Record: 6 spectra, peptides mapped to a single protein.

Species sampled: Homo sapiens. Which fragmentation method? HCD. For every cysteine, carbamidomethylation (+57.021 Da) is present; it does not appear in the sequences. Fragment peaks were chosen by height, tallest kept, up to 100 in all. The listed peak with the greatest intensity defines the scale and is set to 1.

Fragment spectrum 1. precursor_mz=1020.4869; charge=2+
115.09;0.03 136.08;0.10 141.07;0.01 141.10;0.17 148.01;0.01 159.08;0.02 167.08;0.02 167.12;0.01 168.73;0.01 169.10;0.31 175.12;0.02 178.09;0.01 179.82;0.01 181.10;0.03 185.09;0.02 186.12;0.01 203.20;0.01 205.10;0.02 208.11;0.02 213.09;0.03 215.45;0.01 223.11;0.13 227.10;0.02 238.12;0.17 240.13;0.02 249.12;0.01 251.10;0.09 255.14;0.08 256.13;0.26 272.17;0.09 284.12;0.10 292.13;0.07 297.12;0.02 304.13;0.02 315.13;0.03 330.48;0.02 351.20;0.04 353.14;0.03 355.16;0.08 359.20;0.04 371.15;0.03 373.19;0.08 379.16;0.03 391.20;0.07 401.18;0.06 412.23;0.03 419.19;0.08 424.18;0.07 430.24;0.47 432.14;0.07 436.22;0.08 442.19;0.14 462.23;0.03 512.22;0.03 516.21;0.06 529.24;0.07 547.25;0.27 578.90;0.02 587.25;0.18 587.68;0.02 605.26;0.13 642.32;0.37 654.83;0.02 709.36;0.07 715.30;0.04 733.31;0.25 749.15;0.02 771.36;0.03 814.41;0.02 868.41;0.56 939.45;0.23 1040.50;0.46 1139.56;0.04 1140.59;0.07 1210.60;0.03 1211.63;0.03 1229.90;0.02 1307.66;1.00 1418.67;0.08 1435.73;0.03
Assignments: y1 +R at 175.12, y2 +P at 272.17, y3 +S at 359.20, y4 +A at 430.24, y6 +PD at 642.32, y7 +E at 771.36, y8 +P at 868.41, y9 +A at 939.45, y10 +T at 1040.50, y11 +V at 1139.56, y12 +A at 1210.60, y13 +P at 1307.66, b3 +ADP at 284.12, b4 +A at 355.16, b5 +S at 442.19, b6 +Y at 605.26, b7 +Q at 733.31, y2-NH3 at 255.14, y4-H2O at 412.23, y14-H2O²⁺ at 709.36, b5-H2O at 424.18, b6-H2O at 587.25, b7-H2O at 715.30, a2 at 159.08, a3 at 256.13, internal-PA-CO at 141.10, internal-SP-H2O at 167.08, internal-PA at 169.10, internal-SP at 185.09, internal-DP at 213.09, internal-SY-CO at 223.11, internal-PE at 227.10, internal-SY at 251.10, internal-YQ at 292.13, internal-DPAS at 371.15, internal-SYQ at 379.16, internal-PASY at 419.19, internal-PASYQ at 547.25, Imm-Y at 136.08
Candidates, best first:
1. ADPASYQPAVTAPEPDASPR 99%

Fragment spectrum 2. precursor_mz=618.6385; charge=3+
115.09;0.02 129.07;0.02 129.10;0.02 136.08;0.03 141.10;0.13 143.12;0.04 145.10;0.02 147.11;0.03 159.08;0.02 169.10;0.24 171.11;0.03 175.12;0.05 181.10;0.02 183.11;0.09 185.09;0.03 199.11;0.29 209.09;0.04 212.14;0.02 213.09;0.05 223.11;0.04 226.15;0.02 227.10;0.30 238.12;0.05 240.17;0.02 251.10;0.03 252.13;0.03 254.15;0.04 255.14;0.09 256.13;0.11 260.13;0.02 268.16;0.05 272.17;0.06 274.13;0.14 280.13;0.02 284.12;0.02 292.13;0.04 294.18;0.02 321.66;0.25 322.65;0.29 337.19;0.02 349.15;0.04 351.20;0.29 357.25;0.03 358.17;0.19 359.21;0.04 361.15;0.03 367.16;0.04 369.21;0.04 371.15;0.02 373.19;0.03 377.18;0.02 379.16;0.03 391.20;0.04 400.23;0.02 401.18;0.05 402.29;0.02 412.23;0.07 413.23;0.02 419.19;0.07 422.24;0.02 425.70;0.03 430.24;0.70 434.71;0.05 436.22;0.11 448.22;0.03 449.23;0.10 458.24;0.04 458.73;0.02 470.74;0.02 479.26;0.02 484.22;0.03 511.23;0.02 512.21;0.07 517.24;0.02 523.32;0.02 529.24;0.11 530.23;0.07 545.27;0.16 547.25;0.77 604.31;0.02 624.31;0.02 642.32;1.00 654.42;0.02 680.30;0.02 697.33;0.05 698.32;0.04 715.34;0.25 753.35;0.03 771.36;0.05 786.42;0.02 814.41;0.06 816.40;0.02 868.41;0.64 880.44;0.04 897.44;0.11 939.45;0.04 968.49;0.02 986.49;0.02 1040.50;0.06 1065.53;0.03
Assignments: y1 +R at 175.12, y2 +P at 272.17, y4 +AS at 430.24, y5 +D at 545.27, y6 +P at 642.32, y6²⁺ at 321.66, y7 +E at 771.36, y8 +P at 868.41, y8²⁺ at 434.71, y9 +A at 939.45, y10 +T at 1040.50, b2 +PA at 169.10, b3 +S at 256.13, b4 +Y at 419.19, b5 +Q at 547.25, b7 +PA at 715.34, b8 +V at 814.41, b10 +TA at 986.49, y2-NH3 at 255.14, y4-H2O at 412.23, y6-H2O at 624.31, y7-H2O at 753.35, y7-H2O²⁺ at 377.18, y8-H2O²⁺ at 425.70, b3-H2O at 238.12, b4-H2O at 401.18, b5-H2O at 529.24, b7-H2O at 697.33, b9-H2O at 897.44, b10-H2O at 968.49, b11-H2O at 1065.53, a2 at 141.10, a4 at 391.20, a8 at 786.42, internal-AV-CO at 143.12, internal-AS at 159.08, internal-AV at 171.11, internal-SP at 185.09, internal-PE-CO at 199.11, internal-PE-H2O at 209.09, internal-PD at 213.09, internal-SY-CO at 223.11, internal-PE at 227.10, internal-SY at 251.10, internal-PAV at 268.16, internal-PDA at 284.12, internal-YQ at 292.13, internal-SYQ-H2O at 361.15, internal-PAVT at 369.21, internal-PDAS at 371.15, internal-SYQ at 379.16, Imm-Y at 136.08
Candidates, best first:
1. PASYQPAVTAPEPDASPR 99%

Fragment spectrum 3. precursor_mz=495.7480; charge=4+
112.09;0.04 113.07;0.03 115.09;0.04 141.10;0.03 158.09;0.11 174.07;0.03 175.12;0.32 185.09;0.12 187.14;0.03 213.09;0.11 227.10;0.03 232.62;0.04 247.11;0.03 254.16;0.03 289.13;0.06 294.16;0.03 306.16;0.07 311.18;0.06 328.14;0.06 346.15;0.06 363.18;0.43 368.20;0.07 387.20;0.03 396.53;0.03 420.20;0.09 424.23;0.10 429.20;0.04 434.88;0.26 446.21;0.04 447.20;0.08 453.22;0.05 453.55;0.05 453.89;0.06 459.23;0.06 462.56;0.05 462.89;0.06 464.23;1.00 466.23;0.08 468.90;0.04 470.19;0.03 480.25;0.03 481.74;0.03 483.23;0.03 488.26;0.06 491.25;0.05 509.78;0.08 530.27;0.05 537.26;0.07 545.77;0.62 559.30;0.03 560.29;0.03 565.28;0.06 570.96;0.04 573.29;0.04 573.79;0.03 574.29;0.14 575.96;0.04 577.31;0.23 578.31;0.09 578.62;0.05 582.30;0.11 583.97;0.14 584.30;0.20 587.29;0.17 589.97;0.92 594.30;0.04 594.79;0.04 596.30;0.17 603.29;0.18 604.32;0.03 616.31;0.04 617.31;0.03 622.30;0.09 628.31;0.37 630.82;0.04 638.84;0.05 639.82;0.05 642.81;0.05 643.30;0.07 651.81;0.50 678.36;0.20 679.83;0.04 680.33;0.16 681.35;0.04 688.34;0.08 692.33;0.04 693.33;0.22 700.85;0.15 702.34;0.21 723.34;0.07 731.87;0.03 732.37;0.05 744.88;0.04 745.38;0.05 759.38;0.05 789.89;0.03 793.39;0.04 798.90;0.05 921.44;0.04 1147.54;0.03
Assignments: y1 +R at 175.12, y2 +M at 306.16, y3 +G at 363.18, y4 +T at 464.23, y4²⁺ at 232.62, y5 +L at 577.31, y6 +T at 678.36, y7 +D at 793.39, y8 +Q at 921.44, y10 +PE at 1147.54, y12²⁺ +PR at 700.85, y15³⁺ +PGR at 570.96, y16³⁺ +G at 589.97, y17³⁺ +D at 628.31, b2 +PD at 213.09, b10²⁺ at 530.27, b11²⁺ +Q at 594.30, b11³⁺ at 396.53, b12²⁺ +D at 651.81, b12³⁺ at 434.88, b13²⁺ +T at 702.34, y1-NH3 at 158.09, y2-NH3 at 289.13, y3-NH3 at 346.15, y4-H2O at 446.21, y4-NH3 at 447.20, y5-H2O at 559.30, y5-NH3 at 560.29, y12-NH3²⁺ at 692.33, y14-NH3²⁺ at 798.90, b12-H2O²⁺ at 642.81, b12-NH3²⁺ at 643.30, b13-H2O²⁺ at 693.33, a2 at 185.09, parent-H2O⁴⁺ at 491.25, internal-PE at 227.10, internal-RP at 254.16, internal-PGR at 311.18, internal-GPGR at 368.20, internal-PEQD at 470.19, internal-PRPE at 480.25, internal-PRPEQD at 723.34, Imm-R-NH3 at 112.09
Candidates, best first:
1. PDGPGRPRPEQDTLTGMR 99%

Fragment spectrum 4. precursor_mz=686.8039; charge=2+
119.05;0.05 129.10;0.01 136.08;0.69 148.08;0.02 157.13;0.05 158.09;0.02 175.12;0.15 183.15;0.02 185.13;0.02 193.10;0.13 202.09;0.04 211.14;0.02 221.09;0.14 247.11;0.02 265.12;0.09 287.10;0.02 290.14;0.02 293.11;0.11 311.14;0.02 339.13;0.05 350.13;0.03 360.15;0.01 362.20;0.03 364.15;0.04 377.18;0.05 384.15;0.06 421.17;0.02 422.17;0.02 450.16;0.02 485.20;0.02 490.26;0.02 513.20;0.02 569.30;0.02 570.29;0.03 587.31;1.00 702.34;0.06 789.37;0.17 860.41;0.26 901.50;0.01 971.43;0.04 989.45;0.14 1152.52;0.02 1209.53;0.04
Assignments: y1 +R at 175.12, y2 +D at 290.14, y3 +S at 377.18, y4 +I at 490.26, y5 +P at 587.31, y6 +D at 702.34, y7 +S at 789.37, y8 +A at 860.41, y9 +E at 989.45, y10 +Y at 1152.52, y11 +G at 1209.53, b2 +YG at 221.09, b3 +Y at 384.15, b4 +E at 513.20, y1-NH3 at 158.09, y3-NH3 at 360.15, y5-H2O at 569.30, y5-NH3 at 570.29, a2 at 193.10, a4 at 485.20, internal-PI-CO at 183.15, internal-PI at 211.14, internal-YE-CO at 265.12, internal-YE at 293.11, internal-GYE at 350.13, internal-YEA at 364.15, internal-GYEA at 421.17, Imm-Y at 136.08
Candidates, best first:
1. YGYEASDPISDR 99%

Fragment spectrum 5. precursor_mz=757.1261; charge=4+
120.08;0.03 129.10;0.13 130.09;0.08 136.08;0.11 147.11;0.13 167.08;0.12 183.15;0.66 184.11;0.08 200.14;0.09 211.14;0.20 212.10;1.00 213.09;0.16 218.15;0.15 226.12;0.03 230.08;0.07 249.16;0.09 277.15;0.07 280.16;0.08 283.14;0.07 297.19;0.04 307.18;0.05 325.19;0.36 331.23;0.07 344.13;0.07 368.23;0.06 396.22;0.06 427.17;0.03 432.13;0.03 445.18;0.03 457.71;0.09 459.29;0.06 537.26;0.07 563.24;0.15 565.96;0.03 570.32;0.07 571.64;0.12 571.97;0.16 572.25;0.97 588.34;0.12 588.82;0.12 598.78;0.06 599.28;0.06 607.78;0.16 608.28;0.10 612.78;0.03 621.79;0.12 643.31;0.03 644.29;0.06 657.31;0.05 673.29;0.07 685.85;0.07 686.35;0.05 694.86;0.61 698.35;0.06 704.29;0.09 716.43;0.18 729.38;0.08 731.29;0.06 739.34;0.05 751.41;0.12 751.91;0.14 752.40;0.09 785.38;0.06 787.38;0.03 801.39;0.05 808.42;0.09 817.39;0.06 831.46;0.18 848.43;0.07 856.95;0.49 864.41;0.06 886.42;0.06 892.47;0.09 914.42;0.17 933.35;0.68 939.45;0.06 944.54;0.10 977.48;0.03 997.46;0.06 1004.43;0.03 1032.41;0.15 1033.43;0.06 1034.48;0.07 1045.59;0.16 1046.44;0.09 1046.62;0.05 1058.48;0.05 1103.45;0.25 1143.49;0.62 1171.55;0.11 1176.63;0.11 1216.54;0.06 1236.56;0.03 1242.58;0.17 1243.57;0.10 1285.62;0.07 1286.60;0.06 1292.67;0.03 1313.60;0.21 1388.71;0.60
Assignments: y1 +K at 147.11, y2 +A at 218.15, y3 +I at 331.23, y4 +Q at 459.29, y5 +E at 588.34, y6 +K at 716.43, y7 +D at 831.46, y8 +L at 944.54, y9 +T at 1045.59, y10 +M at 1176.63, y10²⁺ at 588.82, y12 +PD at 1388.71, y12²⁺ at 694.86, y13²⁺ +L at 751.41, y14²⁺ +N at 808.42, y15²⁺ +P at 856.95, y15³⁺ at 571.64, y16²⁺ +A at 892.47, b2 +PI at 211.14, b6 at 698.35, b7 +S at 785.38, b8 +E at 914.42, b8²⁺ at 457.71, b11 +GGD at 1143.49, b11²⁺ at 572.25, b12²⁺ +V at 621.79, b13 +A at 1313.60, b13²⁺ at 657.31, y1-H2O at 129.10, y1-NH3 at 130.09, y2-H2O at 200.14, y5-H2O at 570.32, y12-H2O²⁺ at 685.85, y12-NH3²⁺ at 686.35, y15-NH3²⁺ at 848.43, b3-H2O at 280.16, b11-H2O²⁺ at 563.24, b12-H2O²⁺ at 612.78, a2 at 183.15, a8 at 886.42, internal-PN-CO at 184.11, internal-PN at 212.10, internal-PD at 213.09, internal-GGD at 230.08, internal-APN at 283.14, internal-PNL at 325.19, internal-PDM at 344.13, internal-APNL at 396.22, internal-PDMT at 445.18, internal-PNLPD at 537.26, internal-PDMTLD at 673.29, y15³⁺ isotope at 571.97, y13²⁺ isotope at 751.91
Candidates, best first:
1. PISDRESEGGDVAPNLPDMTLDKEQIAK 99%

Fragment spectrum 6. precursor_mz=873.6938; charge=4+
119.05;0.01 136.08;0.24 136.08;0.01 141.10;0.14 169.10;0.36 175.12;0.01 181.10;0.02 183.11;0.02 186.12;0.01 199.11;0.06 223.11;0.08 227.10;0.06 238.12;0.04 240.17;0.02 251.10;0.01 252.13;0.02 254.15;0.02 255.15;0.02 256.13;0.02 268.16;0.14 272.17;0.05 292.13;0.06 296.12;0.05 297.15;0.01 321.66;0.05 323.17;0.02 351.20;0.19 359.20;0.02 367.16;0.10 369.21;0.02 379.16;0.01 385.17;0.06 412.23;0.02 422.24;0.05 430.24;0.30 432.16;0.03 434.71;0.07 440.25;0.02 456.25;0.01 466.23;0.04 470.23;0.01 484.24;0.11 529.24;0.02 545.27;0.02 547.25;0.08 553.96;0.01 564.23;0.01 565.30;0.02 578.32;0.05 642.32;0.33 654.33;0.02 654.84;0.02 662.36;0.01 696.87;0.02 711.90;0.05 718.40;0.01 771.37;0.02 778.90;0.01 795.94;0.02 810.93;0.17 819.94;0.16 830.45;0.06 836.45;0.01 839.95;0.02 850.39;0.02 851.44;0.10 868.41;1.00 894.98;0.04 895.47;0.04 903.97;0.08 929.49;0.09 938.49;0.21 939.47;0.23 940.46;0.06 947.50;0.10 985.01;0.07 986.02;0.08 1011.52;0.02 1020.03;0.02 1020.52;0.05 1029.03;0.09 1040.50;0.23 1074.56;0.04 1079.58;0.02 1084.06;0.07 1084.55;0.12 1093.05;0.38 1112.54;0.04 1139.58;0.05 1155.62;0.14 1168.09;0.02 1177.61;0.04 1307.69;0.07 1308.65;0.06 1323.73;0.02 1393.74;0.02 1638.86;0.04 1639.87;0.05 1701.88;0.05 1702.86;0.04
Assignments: y1 +R at 175.12, y2 +P at 272.17, y3 +S at 359.20, y4 +A at 430.24, y5 +D at 545.27, y6 +P at 642.32, y6²⁺ at 321.66, y7 +E at 771.37, y8 +P at 868.41, y8²⁺ at 434.71, y9 +A at 939.47, y9²⁺ at 470.23, y10 +T at 1040.50, y11 +V at 1139.58, y13²⁺ +PA at 654.33, y22²⁺ at 1112.54, b4 at 385.17, b5 +V at 484.24, b10 at 1074.56, b16 at 1638.86, b16²⁺ at 819.94, b18²⁺ +PA at 903.97, b19²⁺ +S at 947.50, b20²⁺ +Y at 1029.03, b21²⁺ +Q at 1093.05, y2-NH3 at 255.15, y4-H2O at 412.23, y8-H2O at 850.39, b3-H2O at 296.12, b4-H2O at 367.16, b5-H2O at 466.23, b16-H2O²⁺ at 810.93, b18-H2O²⁺ at 894.98, b18-NH3²⁺ at 895.47, b19-H2O²⁺ at 938.49, b20-H2O²⁺ at 1020.03, b20-NH3²⁺ at 1020.52, b21-H2O²⁺ at 1084.06, b21-NH3²⁺ at 1084.55, b23-H2O²⁺ at 1168.09, a5 at 456.25, internal-PA-CO at 141.10, internal-PA at 169.10, internal-PE-CO at 199.11, internal-SY-CO at 223.11, internal-PE at 227.10, internal-SPA-H2O at 238.12, internal-SY at 251.10, internal-SPA at 256.13, internal-PAV at 268.16, internal-YQ at 292.13, internal-QPA at 297.15, internal-PAVT at 369.21, internal-SYQ at 379.16, internal-PAVTA at 440.25, internal-PASYQ at 547.25, Imm-Y at 136.08, b16 isotope at 1639.87
Candidates, best first:
1. ESPAVPLSHRPPALADPASYQPAVTAPEPDASPR 99%

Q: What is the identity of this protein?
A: Mesoderm induction early response protein 2 (MIER2, Q8N344).

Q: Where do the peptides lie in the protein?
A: YGYEASDPISDR (94-105), PISDRESEGGDVAPNLPDMTLDKEQIAK (101-128), PDGPGRPRPEQDTLTGMR (381-398), ESPAVPLSHRPPALADPASYQPAVTAPEPDASPR (436-469), ADPASYQPAVTAPEPDASPR (450-469), PASYQPAVTAPEPDASPR (452-469).

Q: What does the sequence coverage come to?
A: 87/545 residues (16%).